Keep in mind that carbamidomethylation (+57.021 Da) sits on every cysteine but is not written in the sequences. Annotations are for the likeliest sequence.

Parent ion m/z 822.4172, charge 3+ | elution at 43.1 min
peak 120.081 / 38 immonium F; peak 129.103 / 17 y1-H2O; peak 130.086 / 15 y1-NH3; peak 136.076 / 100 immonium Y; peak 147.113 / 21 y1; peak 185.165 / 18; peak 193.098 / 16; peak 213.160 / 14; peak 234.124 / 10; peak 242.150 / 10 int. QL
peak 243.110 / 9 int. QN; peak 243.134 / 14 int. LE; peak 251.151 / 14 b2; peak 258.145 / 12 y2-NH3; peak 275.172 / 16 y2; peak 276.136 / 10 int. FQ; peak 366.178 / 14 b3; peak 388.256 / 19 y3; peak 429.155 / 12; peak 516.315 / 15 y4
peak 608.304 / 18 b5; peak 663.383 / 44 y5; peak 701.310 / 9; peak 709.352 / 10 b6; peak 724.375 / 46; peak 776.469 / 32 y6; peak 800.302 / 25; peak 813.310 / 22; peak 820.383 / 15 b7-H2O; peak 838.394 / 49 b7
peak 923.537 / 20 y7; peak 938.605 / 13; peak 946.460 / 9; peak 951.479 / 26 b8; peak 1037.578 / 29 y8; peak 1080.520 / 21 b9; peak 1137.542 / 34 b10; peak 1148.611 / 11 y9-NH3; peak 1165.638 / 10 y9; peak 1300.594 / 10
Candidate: IHDLETELEGYQNFIFQLQK
Match confidence: secure
Mods: none | Formula: C113H169N27O35 | Calculated monoisotopic mass: 2464.2274 Da | Error: +0.9 ppm | Source protein: CDK5 regulatory subunit-associated protein 2 (CDK5RAP2, Q96SN8) | Position in protein: 1116-1135 | Neutral mass: 2464.230 Da

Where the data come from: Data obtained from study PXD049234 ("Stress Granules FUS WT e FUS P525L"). Sample from Homo sapiens. Recorded for this sample: material: stress granule immunoprecipitate; genotype: FUS P525L; treatment: anti-GFP pull-down (GFP-G3BP1); stress: sodium arsenite 0.5 mM. Peptides were generated by digestion with trypsin. Mass spectrometer: Orbitrap Exploris 480. Fragmentation method: HCD.